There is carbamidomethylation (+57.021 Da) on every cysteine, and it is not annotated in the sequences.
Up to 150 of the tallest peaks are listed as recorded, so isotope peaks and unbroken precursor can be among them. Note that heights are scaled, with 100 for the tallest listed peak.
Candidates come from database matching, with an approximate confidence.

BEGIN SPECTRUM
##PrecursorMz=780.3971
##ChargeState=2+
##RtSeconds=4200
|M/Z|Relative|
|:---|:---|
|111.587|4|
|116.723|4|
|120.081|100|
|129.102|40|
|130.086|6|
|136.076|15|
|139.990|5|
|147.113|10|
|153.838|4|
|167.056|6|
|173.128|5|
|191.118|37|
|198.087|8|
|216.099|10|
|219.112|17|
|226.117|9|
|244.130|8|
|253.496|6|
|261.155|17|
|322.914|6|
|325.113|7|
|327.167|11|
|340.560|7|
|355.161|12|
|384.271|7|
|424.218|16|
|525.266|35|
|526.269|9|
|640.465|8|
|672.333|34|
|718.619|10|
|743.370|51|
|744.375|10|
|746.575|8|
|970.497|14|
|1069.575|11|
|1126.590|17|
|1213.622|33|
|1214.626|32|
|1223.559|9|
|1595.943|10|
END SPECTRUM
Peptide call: FAQSGVNIAFTYNK - 0.99
PTMs: none; Intensity explained: 79%; Backbone bonds with an ion: 11 of 13; Residues whose order the peaks leave open: F1-A2, N7-I8
Fragment annotation: 147.113 (y1+) | 261.155 (y2+) | 424.218 (y3+) | 525.266 (y4+) | 672.333 (y5+) | 743.370 (y6+) | 970.497 (y8+) | 1069.575 (y9+) | 1126.590 (y10+) | 1213.622 (y11+) | 219.112 (b2+) | 129.102 (y1-H2O+) | 130.086 (y1-NH3+) | 244.130 (y2-NH3+) | 191.118 (a2+) | 198.087 (int QS-H2O) | 216.099 (int QS) | 120.081 (immonium F) | 136.076 (immonium Y) | 526.269 (y4+ M+1) | 744.375 (y6+ M+1) | 1214.626 (y11+ M+1)

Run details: Sample details: organism: Helicobacter pylori. Digestion protease: trypsin.